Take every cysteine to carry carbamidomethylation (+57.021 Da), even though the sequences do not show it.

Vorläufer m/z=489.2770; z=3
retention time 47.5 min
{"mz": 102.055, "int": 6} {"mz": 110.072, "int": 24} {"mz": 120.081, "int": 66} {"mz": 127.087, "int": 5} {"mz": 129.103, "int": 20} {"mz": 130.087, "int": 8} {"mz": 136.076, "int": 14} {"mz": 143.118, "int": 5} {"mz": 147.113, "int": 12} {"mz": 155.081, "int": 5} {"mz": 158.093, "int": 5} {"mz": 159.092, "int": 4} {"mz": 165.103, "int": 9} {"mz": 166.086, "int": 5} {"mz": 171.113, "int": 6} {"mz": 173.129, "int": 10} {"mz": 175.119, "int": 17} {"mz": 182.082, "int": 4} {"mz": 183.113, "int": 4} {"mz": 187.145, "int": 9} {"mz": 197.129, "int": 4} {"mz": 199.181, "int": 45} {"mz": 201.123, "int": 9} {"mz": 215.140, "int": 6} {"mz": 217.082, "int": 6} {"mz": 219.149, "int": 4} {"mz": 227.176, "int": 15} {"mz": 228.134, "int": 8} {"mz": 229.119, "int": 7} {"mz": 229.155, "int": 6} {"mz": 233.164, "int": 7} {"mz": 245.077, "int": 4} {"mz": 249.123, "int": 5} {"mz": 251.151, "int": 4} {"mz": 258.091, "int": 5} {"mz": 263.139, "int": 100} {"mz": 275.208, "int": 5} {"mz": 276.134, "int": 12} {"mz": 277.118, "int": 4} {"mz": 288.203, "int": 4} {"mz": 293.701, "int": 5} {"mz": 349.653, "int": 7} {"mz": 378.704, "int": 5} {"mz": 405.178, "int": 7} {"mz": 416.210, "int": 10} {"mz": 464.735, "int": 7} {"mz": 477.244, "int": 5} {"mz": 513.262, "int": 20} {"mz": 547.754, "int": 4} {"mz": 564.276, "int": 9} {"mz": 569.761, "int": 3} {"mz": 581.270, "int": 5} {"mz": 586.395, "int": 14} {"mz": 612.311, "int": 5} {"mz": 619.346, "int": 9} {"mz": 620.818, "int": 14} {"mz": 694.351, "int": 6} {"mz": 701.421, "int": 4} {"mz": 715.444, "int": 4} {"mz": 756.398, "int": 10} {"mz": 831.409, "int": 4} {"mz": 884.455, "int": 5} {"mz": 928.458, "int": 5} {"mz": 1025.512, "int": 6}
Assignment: ILTIPPHLGYGER [confident, 99%]
Mods: none | Backbone bonds with an ion: 7 of 12 | Precursor neutral mass: 1464.809 Da
Marked peaks: 102.055 immonium E, 110.072 immonium H, 136.076 immonium Y, 158.093 y1-NH3, 175.119 y1, 199.181 a2, 227.176 b2, 416.210 y7 2+, 464.735 y8 2+, 513.262 y9 2+, 581.270 y5, 694.351 y6, 831.409 y7, 928.458 y8, 1025.512 y9

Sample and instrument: Proteolytic enzyme: trypsin. Tandem mass spectra were obtained by HCD.